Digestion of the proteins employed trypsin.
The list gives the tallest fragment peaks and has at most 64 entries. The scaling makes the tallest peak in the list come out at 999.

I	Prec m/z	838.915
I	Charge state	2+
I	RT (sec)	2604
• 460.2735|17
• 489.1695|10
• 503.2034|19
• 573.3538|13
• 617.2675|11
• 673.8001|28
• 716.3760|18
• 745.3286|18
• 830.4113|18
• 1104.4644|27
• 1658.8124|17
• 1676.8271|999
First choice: [+57.0215]-GMQDKQMEVLEAIK
Conf.: unlikely
Alternative assignments: GM[+57.0215]QDKQMEVLEAIK [unlikely]
The fragments leave the site open.
Precursor neutral mass: 1675.815 Da
Matched peaks under the best match:
mz,ion
460.2735,y(4)
573.3538,y(5)
716.3760,y(12)(2+)
489.1695,b(4)
617.2675,b(5)
745.3286,b(6)
503.2034,b(8)(2+)
1104.4644,b(9)
673.8001,b(11)(2+)
830.4113,precursor-NH3(2+)